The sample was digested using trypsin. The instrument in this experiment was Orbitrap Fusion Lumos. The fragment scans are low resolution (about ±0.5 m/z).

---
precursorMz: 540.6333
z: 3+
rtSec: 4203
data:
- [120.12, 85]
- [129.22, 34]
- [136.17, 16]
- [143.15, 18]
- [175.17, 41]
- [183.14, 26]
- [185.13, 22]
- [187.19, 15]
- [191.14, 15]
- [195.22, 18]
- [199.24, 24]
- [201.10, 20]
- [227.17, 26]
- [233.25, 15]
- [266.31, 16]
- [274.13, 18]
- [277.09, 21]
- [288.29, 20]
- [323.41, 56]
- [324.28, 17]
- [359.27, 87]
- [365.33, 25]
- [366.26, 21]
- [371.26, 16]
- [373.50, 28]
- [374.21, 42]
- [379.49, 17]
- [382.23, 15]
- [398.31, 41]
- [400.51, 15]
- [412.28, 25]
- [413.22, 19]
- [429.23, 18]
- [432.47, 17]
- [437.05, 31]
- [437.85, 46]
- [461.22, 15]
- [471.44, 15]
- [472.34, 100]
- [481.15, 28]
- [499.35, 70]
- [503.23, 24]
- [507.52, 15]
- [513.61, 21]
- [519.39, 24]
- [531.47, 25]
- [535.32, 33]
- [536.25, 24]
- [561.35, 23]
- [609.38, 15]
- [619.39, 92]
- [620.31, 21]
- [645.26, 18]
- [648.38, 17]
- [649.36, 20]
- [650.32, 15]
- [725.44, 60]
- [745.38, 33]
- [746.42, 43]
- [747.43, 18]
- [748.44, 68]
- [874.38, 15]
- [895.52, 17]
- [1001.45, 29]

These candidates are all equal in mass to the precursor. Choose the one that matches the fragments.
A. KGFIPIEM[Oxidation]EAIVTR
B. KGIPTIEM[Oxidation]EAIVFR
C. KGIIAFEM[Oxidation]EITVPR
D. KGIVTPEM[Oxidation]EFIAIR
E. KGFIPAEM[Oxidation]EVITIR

D, KGIVTPEM[Oxidation]EFIAIR.

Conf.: secure
Peaks accounted for:
* 472.34 = y4+
* 619.39 = y5+
* 359.27 = y3+
* 120.12 = F immonium
* 499.35 = b5+
* 748.44 = y6+
* 725.44 = b7+
* 746.42 = y13++
* 175.17 = y1+
* 398.31 = b4+
* 437.05 = b8++
* 1001.45 = b9+
* 561.35 = y9++
* 620.31 = y5+ 13C
* 288.29 = y2+
* 895.52 = y7+